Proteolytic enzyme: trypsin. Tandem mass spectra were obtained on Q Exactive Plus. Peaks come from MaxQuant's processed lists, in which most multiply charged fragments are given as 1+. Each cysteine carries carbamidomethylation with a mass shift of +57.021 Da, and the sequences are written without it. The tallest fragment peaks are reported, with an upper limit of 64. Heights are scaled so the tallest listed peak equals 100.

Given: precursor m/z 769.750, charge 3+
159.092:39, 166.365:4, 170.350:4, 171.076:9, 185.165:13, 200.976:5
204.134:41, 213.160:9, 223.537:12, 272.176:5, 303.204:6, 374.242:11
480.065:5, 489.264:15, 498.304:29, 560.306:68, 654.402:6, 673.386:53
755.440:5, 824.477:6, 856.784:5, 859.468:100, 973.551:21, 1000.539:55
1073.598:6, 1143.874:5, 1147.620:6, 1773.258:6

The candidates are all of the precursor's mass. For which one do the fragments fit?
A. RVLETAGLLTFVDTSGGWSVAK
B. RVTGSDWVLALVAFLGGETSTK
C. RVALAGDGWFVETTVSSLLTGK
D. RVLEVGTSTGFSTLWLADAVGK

Candidate D. For the b and y ions, the match counts are 2 for A, 0 for B, 1 for C and 13 for D.

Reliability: very high, 99%
Identified fragments: Imm-W 159.092, int VL-CO 185.165, y2 204.134, int VL 213.160, y3 303.204, y4 374.242, y5 489.264, b4 498.304, y6 560.306, b6 654.402, y7 673.386, b7 755.440, b8-H2O 824.477, y8 859.468, b10 1000.539, y10 1073.598, b11 1147.620